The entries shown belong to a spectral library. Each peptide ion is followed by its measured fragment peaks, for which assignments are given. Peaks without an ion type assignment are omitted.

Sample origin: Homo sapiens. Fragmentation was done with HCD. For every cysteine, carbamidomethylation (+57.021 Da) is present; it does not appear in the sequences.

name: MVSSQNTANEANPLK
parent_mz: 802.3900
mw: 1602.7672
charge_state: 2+
masses: [129.103, 147.114, 203.122, 216.098, 231.117, 287.138, 300.137, 318.150, 357.251, 471.294, 533.245, 542.328, 678.332, 678.821, 785.421, 856.463, 957.503, 1053.528, 1054.534, 1071.543, 1182.563, 1183.573, 1199.611, 1286.639, 1373.668]
heights: [4, 9, 100, 10, 52, 6, 5, 9, 66, 26, 8, 12, 9, 12, 38, 42, 50, 6, 9, 67, 8, 10, 24, 31, 64]
assignment: ["y1-H2O+", "y1+", "a2+", "int(SQ)", "b2+", "int(NTA)", "b3-H2O+", "b3+", "y3+", "y4+", "b5+", "y5+", "y13-H2O++", "y13-NH3++", "y7+", "y8+", "y9+", "y10-H2O+", "y10-NH3+", "y10+", "y11-NH3+", "y11-NH3+ 13C", "y11+", "y12+", "y13+"]
Estimated confidence: firm

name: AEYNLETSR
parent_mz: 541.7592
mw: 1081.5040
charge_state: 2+
masses: [136.076, 158.093, 173.093, 175.120, 200.140, 201.088, 228.135, 243.134, 245.124, 250.120, 262.152, 278.114, 303.166, 346.141, 346.175, 363.200, 364.151, 389.146, 391.200, 407.157, 441.720, 461.167, 474.233, 475.220, 478.195, 492.243, 520.245, 533.252, 563.284, 587.313, 591.278, 605.327, 702.345, 719.370, 864.418, 865.408, 882.434, 993.471, 994.453, 1011.472]
heights: [55, 1, 55, 7, 3, 49, 3, 2, 2, 5, 8, 22, 2, 1, 4, 38, 6, 5, 4, 1, 6, 4, 8, 6, 4, 67, 2, 2, 2, 2, 4, 57, 11, 69, 2, 10, 100, 4, 4, 4]
assignment: ["imm. Y", "y1-NH3+", "a2+", "y1+", "int(NL-CO)", "b2+", "int(NL)", "int(LE)", "y2-NH3+", "int(YN-CO)", "y2+", "int(YN)", "y5++", "b3-H2O+", "y3-NH3+", "y3+", "b3+", "int(EYN-H2O)", "int(YNL)", "int(EYN)", "y7++", "b4-NH3+", "y4-H2O+", "y4-NH3+", "b4+", "y4+", "int(EYNL)", "p-NH3++", "a5+", "y5-H2O+", "b5+", "y5+", "y6-NH3+", "y6+", "y7-H2O+", "y7-NH3+", "y7+", "y8-H2O+", "y8-NH3+", "y8+"]
Estimated confidence: firm